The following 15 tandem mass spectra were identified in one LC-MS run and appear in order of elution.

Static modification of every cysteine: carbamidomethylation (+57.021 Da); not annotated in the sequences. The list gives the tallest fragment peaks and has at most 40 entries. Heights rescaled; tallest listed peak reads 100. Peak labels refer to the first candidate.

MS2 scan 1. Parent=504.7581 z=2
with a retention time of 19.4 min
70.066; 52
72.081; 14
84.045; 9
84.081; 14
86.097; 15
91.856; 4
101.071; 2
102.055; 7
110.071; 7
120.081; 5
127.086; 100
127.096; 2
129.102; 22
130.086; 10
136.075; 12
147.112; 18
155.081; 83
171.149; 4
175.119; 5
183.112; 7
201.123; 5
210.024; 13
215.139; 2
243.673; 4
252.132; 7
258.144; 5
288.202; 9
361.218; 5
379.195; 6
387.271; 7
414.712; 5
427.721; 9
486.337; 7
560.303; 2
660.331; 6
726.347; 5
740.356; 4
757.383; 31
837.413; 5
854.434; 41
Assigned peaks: 147.112 = y1+ +K | 660.331 = y6+ | 757.383 = y7+ +P | 379.195 = y7++ | 854.434 = y8+ +P | 427.721 = y8++ | 155.081 = b2+ +GP | 252.132 = b3+ +P | 129.102 = y1-H2O+ | 130.086 = y1-NH3+ | 258.144 = y2-H2O+ | 740.356 = y7-NH3+ | 837.413 = y8-NH3+ | 127.086 = a2+ | 70.066 = immonium P | 72.081 = immonium V | 84.045 = immonium E-H2O | 84.081 = immonium K-NH3 | 102.055 = immonium E
Best hit: GPPPGVNNEK
Estimated confidence: high, 90%
Measured neutral mass: 1007.502 Da

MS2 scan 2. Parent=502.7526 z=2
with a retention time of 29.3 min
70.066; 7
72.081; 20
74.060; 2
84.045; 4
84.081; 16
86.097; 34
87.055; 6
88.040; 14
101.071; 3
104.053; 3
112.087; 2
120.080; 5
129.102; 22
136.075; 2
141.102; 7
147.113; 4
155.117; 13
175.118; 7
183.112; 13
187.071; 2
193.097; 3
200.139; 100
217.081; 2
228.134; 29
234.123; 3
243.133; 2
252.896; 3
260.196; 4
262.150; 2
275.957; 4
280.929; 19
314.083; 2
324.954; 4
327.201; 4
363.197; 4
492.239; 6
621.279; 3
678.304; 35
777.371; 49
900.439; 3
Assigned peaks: 175.118 = y1+ +R | 262.150 = y2+ +S | 363.197 = y3+ +T | 492.239 = y4+ +E | 621.279 = y5+ +E | 678.304 = y6+ +G | 777.371 = y7+ +V | 228.134 = b2+ +NI | 327.201 = b3+ +V | 87.055 = a1+ | 200.139 = a2+ | 187.071 = int GE | 72.081 = immonium V | 74.060 = immonium T | 84.045 = immonium E-H2O | 86.097 = immonium L/I | 112.087 = immonium R-NH3
Best hit: NIVGEETSR
Estimated confidence: very high, 99%
Measured neutral mass: 1003.491 Da

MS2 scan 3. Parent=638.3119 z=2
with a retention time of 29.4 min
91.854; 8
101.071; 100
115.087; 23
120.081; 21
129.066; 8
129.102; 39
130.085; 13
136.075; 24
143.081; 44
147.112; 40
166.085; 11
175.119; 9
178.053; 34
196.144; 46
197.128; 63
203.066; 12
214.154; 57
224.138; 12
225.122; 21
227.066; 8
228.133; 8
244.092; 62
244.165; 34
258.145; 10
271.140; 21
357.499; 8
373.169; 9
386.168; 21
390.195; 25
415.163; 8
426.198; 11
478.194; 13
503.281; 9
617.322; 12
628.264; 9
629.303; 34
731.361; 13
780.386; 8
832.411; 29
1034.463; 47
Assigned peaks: 147.112 = y1+ +K | 390.195 = y3+ +NE | 503.281 = y4+ +L | 617.322 = y5+ +N | 731.361 = y6+ +N | 832.411 = y7+ +T | 1034.463 = y9+ +SD | 129.102 = y1-H2O+ | 130.085 = y1-NH3+ | 258.145 = y2-H2O+ | 373.169 = y3-NH3+ | 224.138 = b2-H2O+ | 225.122 = b2-NH3+ | 426.198 = b4-H2O+ | 101.071 = a1+ | 214.154 = a2+ | 629.303 = prec-H2O++ | 203.066 = int SD | 228.133 = int NL | 244.092 = int NE
Best hit: QLSDTNNLNEK
Estimated confidence: very high, 99%
Measured neutral mass: 1274.609 Da

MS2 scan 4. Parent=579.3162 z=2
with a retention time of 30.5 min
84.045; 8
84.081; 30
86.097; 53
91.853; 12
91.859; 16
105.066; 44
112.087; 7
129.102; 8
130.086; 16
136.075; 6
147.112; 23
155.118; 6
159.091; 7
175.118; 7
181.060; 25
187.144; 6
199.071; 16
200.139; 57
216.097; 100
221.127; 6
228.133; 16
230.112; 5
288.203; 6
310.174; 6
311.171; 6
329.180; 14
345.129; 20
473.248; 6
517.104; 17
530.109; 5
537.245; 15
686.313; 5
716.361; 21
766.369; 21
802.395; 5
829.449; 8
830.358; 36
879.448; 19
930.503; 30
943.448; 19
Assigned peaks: 147.112 = y1+ +K | 716.361 = y6+ | 829.449 = y7+ +I | 930.503 = y8+ +T | 228.133 = b2+ +NI | 329.180 = b3+ +T | 129.102 = y1-H2O+ | 130.086 = y1-NH3+ | 311.171 = b3-H2O+ | 200.139 = a2+ | 84.081 = immonium K-NH3 | 86.097 = immonium L/I | 112.087 = immonium R-NH3
Best hit: NITINSDRPK
Estimated confidence: high, 90%
Measured neutral mass: 1156.618 Da

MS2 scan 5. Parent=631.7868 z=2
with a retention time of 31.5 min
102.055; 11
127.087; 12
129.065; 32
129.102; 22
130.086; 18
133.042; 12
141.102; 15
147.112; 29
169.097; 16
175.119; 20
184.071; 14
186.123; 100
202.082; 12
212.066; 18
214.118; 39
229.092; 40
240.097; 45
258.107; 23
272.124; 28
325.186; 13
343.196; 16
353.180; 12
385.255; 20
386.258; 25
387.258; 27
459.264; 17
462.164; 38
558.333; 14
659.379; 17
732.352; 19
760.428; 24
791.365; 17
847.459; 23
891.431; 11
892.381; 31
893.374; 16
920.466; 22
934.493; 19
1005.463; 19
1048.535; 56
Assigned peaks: 147.112 = y1+ +K | 732.352 = y6+ | 892.381 = y7+ +C | 1005.463 = y8+ +I | 258.107 = b2+ +EQ | 129.102 = y1-H2O+ | 130.086 = y1-NH3+ | 240.097 = b2-H2O+ | 353.180 = b3-H2O+ | 102.055 = a1+ | 343.196 = a3+ | 133.042 = immonium C(cam)
Best hit: EQICNDENIK
Estimated confidence: high, 90%
Measured neutral mass: 1261.559 Da

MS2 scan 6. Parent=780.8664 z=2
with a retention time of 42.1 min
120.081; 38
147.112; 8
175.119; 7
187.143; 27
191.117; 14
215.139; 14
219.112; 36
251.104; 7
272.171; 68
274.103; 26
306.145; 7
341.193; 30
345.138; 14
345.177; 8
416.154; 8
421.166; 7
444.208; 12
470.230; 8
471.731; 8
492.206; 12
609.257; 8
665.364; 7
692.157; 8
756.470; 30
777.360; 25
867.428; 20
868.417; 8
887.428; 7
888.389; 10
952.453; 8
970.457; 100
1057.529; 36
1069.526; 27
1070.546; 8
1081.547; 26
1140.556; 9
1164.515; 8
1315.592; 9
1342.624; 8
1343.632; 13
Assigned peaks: 147.112 = y1+ +K | 341.193 = y3+ +HG | 470.230 = y4+ +E | 970.457 = y9+ | 1069.526 = y10+ +V | 1140.556 = y11+ +A | 1342.624 = y13+ +SD | 219.112 = b2+ +FA | 306.145 = b3+ +S | 421.166 = b4+ +D | 492.206 = b5+ +A | 952.453 = y9-H2O+ | 191.117 = a2+ | 187.143 = int TL-CO | 215.139 = int TL | 274.103 = int ASD | 345.138 = int ASDA | 444.208 = int NDTL | 120.081 = immonium F | 1343.632 = y13+ M+1
Best hit: FASDAVGNDTLEHGK
Estimated confidence: very high, 99%
Measured neutral mass: 1559.718 Da

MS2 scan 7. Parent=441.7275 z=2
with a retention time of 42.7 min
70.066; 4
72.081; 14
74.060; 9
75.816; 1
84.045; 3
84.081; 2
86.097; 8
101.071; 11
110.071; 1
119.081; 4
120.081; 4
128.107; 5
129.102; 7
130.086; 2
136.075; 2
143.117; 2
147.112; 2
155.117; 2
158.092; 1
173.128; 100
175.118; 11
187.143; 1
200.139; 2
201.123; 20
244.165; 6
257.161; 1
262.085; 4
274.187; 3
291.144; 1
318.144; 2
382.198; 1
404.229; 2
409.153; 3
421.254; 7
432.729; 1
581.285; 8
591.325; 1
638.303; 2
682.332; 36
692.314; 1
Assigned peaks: 175.118 = y1+ +R | 274.187 = y2+ +V | 421.254 = y3+ +F | 581.285 = y4+ +C | 291.144 = y4++ | 682.332 = y5+ +T | 201.123 = b2+ +TV | 158.092 = y1-NH3+ | 257.161 = y2-NH3+ | 404.229 = y3-NH3+ | 382.198 = y6-H2O++ | 74.060 = a1+ | 173.128 = a2+ | 262.085 = int TC | 409.153 = int TCF | 72.081 = immonium V | 120.081 = immonium F
Best hit: TVTCFVR
Estimated confidence: very high, 99%
Measured neutral mass: 881.440 Da

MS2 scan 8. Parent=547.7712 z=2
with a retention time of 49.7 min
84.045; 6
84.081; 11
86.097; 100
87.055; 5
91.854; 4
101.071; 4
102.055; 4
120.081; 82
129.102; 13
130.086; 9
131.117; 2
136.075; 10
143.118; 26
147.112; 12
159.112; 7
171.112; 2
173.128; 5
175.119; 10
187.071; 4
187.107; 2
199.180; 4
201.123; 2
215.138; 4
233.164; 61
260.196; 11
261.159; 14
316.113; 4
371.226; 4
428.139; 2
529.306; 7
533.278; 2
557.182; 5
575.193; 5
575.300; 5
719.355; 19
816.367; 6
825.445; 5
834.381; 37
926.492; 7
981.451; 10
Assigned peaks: 147.112 = y1+ +K | 260.196 = y2+ +I | 575.300 = y5+ +GEE | 719.355 = y7+ +GS | 834.381 = y8+ +D | 981.451 = y9+ +F | 261.159 = b2+ +LF | 129.102 = y1-H2O+ | 130.086 = y1-NH3+ | 371.226 = y3-H2O+ | 816.367 = y8-H2O+ | 233.164 = a2+ | 187.071 = int GE | 316.113 = int GEE | 84.045 = immonium E-H2O | 84.081 = immonium K-NH3 | 86.097 = immonium L/I | 102.055 = immonium E | 120.081 = immonium F
Best hit: LFDGSGEEIK
Estimated confidence: very high, 99%
Measured neutral mass: 1093.528 Da

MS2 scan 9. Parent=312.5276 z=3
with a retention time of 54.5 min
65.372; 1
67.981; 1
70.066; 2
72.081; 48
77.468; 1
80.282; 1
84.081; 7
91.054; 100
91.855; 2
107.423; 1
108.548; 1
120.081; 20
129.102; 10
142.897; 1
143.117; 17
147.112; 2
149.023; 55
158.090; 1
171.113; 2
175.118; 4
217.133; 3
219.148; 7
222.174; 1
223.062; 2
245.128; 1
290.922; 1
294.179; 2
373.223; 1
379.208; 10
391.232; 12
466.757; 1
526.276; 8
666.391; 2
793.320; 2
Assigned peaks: 147.112 = y1+ +K | 294.179 = y2+ +F | 391.232 = y3+ +P | 666.391 = y5+ +FK | 171.113 = b2+ +AV | 129.102 = y1-H2O+ | 373.223 = y3-H2O+ | 143.117 = a2+ | 70.066 = immonium P | 72.081 = immonium V | 84.081 = immonium K-NH3 | 120.081 = immonium F
Best hit: AVVFKPFK
Estimated confidence: very high, 98%
Measured neutral mass: 934.561 Da

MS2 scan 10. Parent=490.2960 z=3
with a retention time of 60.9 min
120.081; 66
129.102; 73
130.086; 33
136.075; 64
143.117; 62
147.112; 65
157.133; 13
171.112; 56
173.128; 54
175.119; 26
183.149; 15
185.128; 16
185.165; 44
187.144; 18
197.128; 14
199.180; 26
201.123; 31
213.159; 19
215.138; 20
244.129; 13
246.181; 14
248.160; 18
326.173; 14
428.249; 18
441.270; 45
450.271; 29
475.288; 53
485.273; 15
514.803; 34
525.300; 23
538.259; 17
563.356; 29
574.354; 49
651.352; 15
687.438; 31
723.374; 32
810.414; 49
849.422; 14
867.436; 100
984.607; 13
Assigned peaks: 147.112 = y1+ +K | 475.288 = y5+ | 574.354 = y6+ +V | 687.438 = y7+ +L | 984.607 = y10+ +PSI | 485.273 = b4+ | 129.102 = y1-H2O+ | 130.086 = y1-NH3+ | 326.173 = b6-H2O++ | 201.123 = a2+
Best hit: IDKQPSILVGGTLK
Estimated confidence: high, 90%
Measured neutral mass: 1467.866 Da

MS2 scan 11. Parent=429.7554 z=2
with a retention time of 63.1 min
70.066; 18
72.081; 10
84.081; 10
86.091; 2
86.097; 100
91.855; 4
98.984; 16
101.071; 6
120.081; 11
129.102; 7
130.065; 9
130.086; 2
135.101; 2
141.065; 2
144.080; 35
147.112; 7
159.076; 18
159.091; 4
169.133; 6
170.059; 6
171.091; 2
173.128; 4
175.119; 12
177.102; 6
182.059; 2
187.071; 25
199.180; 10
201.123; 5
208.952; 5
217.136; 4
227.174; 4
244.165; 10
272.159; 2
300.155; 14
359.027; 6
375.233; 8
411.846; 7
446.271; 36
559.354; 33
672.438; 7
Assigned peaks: 175.119 = y1+ +R | 375.233 = y3+ +SI | 446.271 = y4+ +A | 559.354 = y5+ +L | 672.438 = y6+ +L | 187.071 = b2+ +DA | 300.155 = b3+ +L | 159.076 = a2+ | 272.159 = a3+ | 173.128 = int SI-CO | 199.180 = int LL-CO | 201.123 = int SI | 227.174 = int LL | 86.097 = immonium L/I
Best hit: DALLASIR
Estimated confidence: very high, 99%
Measured neutral mass: 857.496 Da

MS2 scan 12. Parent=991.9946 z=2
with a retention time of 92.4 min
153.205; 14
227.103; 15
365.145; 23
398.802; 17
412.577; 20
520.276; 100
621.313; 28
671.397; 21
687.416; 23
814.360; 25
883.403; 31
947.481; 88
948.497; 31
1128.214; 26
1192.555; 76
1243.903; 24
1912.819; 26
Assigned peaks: 520.276 = y4+ | 621.313 = y5+ +T | 947.481 = y9+ | 1192.555 = y11+ +MN | 948.497 = y17++ | 227.103 = int PE | 365.145 = int YNS
Best hit: SIYNSLLMNPAASTPEFK
Estimated confidence: high, 90%
Measured neutral mass: 1981.975 Da

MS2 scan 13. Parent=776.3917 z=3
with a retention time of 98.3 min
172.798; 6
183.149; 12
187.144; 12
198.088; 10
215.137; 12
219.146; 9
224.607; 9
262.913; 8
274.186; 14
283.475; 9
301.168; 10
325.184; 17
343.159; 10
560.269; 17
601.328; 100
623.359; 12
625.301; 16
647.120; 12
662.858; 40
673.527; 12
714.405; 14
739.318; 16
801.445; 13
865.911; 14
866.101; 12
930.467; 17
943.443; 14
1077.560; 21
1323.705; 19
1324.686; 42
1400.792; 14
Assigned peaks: 274.186 = y2+ +VR | 601.328 = y5+ +PTE | 301.168 = y5++ | 714.405 = y6+ +I | 801.445 = y7+ +S | 1077.560 = y9+ +FE | 343.159 = b3+ +NDL | 739.318 = b6+ +VHC | 560.269 = b10-H2O++
Best hit: NDLVHCPSITLFESIPTEVR
Estimated confidence: high, 90%
Measured neutral mass: 2326.153 Da

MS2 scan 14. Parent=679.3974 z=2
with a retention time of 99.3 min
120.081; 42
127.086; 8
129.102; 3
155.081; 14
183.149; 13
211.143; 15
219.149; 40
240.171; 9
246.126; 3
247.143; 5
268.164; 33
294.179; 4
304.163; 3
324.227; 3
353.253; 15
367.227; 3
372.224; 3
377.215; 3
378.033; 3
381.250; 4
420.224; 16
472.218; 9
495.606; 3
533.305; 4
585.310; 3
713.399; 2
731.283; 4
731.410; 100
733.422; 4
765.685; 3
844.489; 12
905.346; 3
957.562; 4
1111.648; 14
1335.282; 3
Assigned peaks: 420.224 = y3+ +CLK | 533.305 = y4+ +I | 731.410 = y6+ +PT | 844.489 = y7+ +I | 957.562 = y8+ +L | 1111.648 = y10+ +GP | 247.143 = b2+ +FV | 304.163 = b3+ +G | 129.102 = y1-H2O+ | 713.399 = y6-H2O+ | 219.149 = a2+ | 127.086 = int GP-CO | 155.081 = int GP | 183.149 = int PL-CO | 211.143 = int PL | 268.164 = int GPL | 324.227 = int PLI | 472.218 = int PTIC | 120.081 = immonium F
Best hit: FVGPLIPTICLK
Estimated confidence: very high, 99%
Measured neutral mass: 1356.780 Da

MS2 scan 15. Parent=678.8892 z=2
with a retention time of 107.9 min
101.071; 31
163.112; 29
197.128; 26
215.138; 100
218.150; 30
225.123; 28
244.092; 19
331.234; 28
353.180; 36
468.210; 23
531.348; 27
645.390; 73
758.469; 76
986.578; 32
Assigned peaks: 218.150 = y2+ +AK | 331.234 = y3+ +L | 531.348 = y5+ +SI | 645.390 = y6+ +N | 758.469 = y7+ +L | 986.578 = y9+ +DL | 225.123 = b2-H2O+ | 353.180 = b3-H2O+ | 468.210 = b4-H2O+ | 215.138 = a2+ | 244.092 = int QD | 101.071 = immonium Q
Best hit: ELQDLLNSILAK
Estimated confidence: very high, 99%
Measured neutral mass: 1355.764 Da

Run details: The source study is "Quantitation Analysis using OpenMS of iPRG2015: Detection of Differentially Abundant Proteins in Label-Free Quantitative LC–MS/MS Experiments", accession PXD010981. This one is from Saccharomyces cerevisiae. Benchmark study testing how statistical analysis affects the detection of differentially abundant proteins in label-free LC-MS/MS. Four samples with a constant yeast tryptic digest background were spiked with six proteins at different known amounts, and each sample was analysed in three acquisitions. This project holds the OpenMS analysis exported to mzTab. Sample conditions: strain: S288c (ATCC 204508); material: tryptic digest of whole cells with spiked-in protein digests; spike-in mixture: sample 1. Proteolysis: trypsin. Run on Q Exactive, fragmented with HCD.